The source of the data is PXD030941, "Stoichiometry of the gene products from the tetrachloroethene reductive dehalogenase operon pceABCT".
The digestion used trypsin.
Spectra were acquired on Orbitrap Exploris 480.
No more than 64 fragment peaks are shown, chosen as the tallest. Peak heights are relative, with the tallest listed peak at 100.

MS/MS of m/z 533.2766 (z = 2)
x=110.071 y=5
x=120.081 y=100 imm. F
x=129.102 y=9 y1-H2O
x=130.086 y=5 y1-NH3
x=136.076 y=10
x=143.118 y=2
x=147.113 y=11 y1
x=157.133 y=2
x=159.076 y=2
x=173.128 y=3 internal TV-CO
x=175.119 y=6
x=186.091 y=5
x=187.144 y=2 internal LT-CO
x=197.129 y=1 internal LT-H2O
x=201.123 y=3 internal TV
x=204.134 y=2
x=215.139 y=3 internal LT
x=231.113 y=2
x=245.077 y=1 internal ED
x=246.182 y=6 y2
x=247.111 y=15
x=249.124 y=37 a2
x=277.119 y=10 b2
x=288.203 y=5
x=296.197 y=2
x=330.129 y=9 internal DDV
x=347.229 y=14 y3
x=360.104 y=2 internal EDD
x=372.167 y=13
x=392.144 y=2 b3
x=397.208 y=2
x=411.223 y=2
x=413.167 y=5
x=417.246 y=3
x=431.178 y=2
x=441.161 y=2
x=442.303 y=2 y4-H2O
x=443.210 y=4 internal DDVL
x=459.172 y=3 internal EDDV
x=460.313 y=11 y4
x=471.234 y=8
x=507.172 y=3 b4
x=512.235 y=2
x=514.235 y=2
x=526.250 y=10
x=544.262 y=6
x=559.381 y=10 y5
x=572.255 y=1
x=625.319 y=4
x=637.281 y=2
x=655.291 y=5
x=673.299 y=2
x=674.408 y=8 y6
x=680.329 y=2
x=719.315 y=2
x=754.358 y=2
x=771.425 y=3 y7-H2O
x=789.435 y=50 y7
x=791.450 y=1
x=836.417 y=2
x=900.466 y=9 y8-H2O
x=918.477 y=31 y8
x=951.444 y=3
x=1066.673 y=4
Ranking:
1) FEDDVLTVK	99%
Elemental formula: C48H76N10O17; Calculated monoisotopic mass: 1064.5390 Da; Precursor mass error: -0.3 ppm; Intensity explained: 71%; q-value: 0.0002; Order taken from the database: none